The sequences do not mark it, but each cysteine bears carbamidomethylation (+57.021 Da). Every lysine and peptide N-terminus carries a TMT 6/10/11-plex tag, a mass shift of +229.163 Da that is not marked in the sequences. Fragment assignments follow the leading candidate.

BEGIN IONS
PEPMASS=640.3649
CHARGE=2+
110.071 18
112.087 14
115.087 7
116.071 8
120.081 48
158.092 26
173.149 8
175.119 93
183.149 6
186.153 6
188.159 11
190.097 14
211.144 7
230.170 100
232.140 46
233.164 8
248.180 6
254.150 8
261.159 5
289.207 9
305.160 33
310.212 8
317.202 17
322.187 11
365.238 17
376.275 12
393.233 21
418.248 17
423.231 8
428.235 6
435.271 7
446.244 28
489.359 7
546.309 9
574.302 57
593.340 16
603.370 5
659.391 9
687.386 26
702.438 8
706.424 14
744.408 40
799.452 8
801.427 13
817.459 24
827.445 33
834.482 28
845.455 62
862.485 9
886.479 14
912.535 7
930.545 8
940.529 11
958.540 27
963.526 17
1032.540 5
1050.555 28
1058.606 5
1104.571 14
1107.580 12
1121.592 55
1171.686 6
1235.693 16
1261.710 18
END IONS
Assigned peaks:
175.119 y1 +R
322.187 y2 +F
435.271 y3 +L
593.340 y5 +GT
706.424 y6 +L
834.482 y7 +Q
963.526 y8 +E
317.202 b1 +S
446.244 b2 +E
574.302 b3 +Q
687.386 b4 +L
744.408 b5 +G
845.455 b6 +T
958.540 b7 +L
158.092 y1-NH3
305.160 y2-NH3
817.459 y7-NH3
428.235 b2-H2O
827.445 b6-H2O
940.529 b7-H2O
289.207 a1
418.248 a2
546.309 a3
659.391 a4
930.545 a7
233.164 int. LF-CO
261.159 int. LF
112.087 imm. R-NH3
120.081 imm. F
230.170 intact tag
Top candidate: SEQLGTLFR
Chance of being right: 0.99
Modifications: only the fixed ones | Calculated monoisotopic mass: 1278.7135 Da | Explained intensity: 65% | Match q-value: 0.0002 | Stretches of unproven order: none

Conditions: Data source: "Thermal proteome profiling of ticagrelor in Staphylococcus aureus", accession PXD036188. The biological source of the sample is Staphylococcus aureus. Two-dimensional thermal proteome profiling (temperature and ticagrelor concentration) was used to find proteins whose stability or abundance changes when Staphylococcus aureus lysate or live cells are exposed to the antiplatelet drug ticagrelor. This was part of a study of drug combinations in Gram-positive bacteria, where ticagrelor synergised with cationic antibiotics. Recorded for this sample: tmt mix: ticagrelor doses and temperatures (2D thermal proteome profiling). The sample was digested using trypsin. The experiment used Q Exactive as its mass spectrometer.